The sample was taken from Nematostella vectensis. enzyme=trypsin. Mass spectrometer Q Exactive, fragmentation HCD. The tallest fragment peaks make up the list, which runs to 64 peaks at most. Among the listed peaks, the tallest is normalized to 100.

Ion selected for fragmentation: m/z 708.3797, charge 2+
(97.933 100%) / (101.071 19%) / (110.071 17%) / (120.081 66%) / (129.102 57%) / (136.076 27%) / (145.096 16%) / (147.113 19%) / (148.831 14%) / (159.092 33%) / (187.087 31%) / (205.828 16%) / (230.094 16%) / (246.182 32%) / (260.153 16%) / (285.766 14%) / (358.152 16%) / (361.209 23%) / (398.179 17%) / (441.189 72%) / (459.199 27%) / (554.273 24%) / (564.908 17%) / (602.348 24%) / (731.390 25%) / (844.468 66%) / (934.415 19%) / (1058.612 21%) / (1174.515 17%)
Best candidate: [Carbamyl]-WQTLIEAAVDVK
Confidence in the match: probable
PTMs: carbamylation on the N-terminus
Formula: C64H102N16O20
Theoretical neutral mass: 1414.7456 Da
Mass error: -0.6 ppm
Share of listed intensity explained: 47%
Cleavages seen: 8 of 11
Protein match: Small ribosomal subunit protein eS1 (v1g242621, A7S3J7)
Location: 116-127
Neutral mass: 1414.745 Da
Fragment matches: {"imm Q": 101.07, "y1-H2O+": 129.10, "y1+": 147.11, "imm W": 159.09, "b1+": 230.09, "y2+": 246.18, "b2+": 358.15, "y3+": 361.21, "b3-H2O+": 441.19, "b3+": 459.20, "b4-H2O+": 554.27, "y6+": 602.35, "y7+": 731.39, "y10+": 1058.61}